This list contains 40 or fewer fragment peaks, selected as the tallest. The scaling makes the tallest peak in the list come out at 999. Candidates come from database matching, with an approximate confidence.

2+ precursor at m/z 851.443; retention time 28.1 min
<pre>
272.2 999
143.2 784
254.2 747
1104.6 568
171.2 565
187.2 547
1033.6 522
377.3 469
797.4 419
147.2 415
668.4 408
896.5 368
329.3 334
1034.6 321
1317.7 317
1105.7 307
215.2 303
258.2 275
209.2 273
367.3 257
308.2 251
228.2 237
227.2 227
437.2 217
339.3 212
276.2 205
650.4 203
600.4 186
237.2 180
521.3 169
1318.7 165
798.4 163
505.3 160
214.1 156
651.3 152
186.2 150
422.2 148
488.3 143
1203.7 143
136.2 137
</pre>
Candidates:
1. GITINVAHVEYQTEK (confidence 99%)
Modifications: none
Elemental formula: C75H120N20O25
Calculated monoisotopic mass: 1700.8733 Da
Cleavages seen: 13 of 14
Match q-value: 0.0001
Source protein: Elongation factor Tu (408328, A0A7M7R6B3)
Residues: 110-124
Protein's organism: Apis mellifera
Observed mass: 1700.871 Da
Order taken from the database: G1-I2
Peak identities:
147.2 y1
276.2 y2
377.3 y3
505.3 y4
668.4 y5
797.4 y6
896.5 y7
1033.6 y8
1104.6 y9
1203.7 y10
1317.7 y11
171.2 b2
272.2 b3
258.2 y2-H2O
488.3 y4-NH3
254.2 b3-H2O
367.3 b4-H2O
143.2 a2
650.4 y5-H2O or y11-H2O++
136.2 imm(Y)
798.4 y6 isotope
1105.7 y9 isotope
1318.7 y11 isotope

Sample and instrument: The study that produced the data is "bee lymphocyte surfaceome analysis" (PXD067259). This one is from Apis mellifera. The study maps the cell surface proteome (surfaceome) of honey bee hemocytes to catalogue proteins that mediate immune cell interactions. Hemocytes were shaved with trypsin to release surface peptides, which were analysed by shotgun proteomics alongside transcriptomics. Experimental condition: material: hemocytes; extract: cell-surface tryptic shaving peptides. Proteolytic enzyme: trypsin. Measured on Orbitrap Exploris 240 (HCD). Fragment tolerance: 0.5 m/z.